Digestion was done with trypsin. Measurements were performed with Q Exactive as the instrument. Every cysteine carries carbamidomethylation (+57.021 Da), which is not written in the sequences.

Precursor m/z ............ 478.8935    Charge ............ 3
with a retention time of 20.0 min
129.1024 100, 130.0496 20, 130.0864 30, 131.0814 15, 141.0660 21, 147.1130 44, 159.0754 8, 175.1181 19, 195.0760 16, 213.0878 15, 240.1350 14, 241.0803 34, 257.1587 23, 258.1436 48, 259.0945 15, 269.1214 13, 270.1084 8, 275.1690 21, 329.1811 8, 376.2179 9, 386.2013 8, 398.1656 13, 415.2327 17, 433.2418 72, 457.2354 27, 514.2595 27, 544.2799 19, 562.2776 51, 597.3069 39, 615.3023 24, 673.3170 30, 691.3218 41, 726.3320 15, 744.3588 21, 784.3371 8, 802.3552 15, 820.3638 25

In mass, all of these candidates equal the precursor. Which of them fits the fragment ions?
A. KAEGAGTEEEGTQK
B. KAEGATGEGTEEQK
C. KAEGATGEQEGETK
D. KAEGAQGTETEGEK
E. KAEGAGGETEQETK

A: KAEGAGTEEEGTQK. Matched b and y fragment ions: 13 for A, 9 for B, 8 for C, 4 for D and 5 for E.

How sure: high, 99%
Marked peaks:
129.1024	y1-H2O
130.0864	y1-NH3
131.0814	int. GT-CO
141.0660	int. GT-H2O
147.1130	y1
159.0754	int. GT
257.1587	y2-H2O
258.1436	y2-NH3
275.1690	y2
329.1811	b3
376.2179	y3
386.2013	b4
415.2327	y4-H2O
433.2418	y4
457.2354	b5
514.2595	b6
544.2799	y5-H2O
562.2776	y5
597.3069	b7-H2O
615.3023	b7
673.3170	y6-H2O
691.3218	y6
726.3320	b8-H2O
744.3588	b8
802.3552	y7-H2O
820.3638	y7